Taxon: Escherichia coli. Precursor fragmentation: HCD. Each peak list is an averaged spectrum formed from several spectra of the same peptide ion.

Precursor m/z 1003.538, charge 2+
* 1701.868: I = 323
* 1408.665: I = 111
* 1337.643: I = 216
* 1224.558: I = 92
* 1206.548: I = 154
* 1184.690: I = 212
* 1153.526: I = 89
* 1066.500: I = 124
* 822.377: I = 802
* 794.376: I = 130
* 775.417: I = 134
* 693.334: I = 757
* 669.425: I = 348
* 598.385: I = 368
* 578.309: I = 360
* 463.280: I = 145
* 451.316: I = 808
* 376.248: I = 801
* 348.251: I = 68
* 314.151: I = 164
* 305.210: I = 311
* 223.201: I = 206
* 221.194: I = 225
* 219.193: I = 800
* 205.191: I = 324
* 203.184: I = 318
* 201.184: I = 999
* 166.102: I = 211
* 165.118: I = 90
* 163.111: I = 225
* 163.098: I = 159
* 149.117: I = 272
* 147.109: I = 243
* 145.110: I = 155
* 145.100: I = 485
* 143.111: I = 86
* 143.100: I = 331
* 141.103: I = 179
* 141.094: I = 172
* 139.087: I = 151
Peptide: [+304.2054]-ASDDEPFSALAFK[+304.2054] - almost certain
Modifications: an iTRAQ 8-plex tag on the N-terminus and an iTRAQ 8-plex tag on K13
Elemental formula: C77[13C]14H140N20[15N]2O28
Intensity explained: 49%
From protein: Elongation factor G (fusA, P0A6M8)
Protein positions: 311-323
Organism: Escherichia coli
Order not shown by the fragments: P6-F7
Assigned peaks:
451.316,y1+
822.377,b5+
376.248,b1+
693.334,b4+
598.385,y2+
578.309,b3+
669.425,y3+
305.210,whole tag
1337.643,b10+
1184.690,y8+
1206.548,b9-H2O+
463.280,b2+
794.376,a5+
1066.500,b7+
1408.665,b11+
1224.558,b9+
1153.526,b8+
348.251,a1+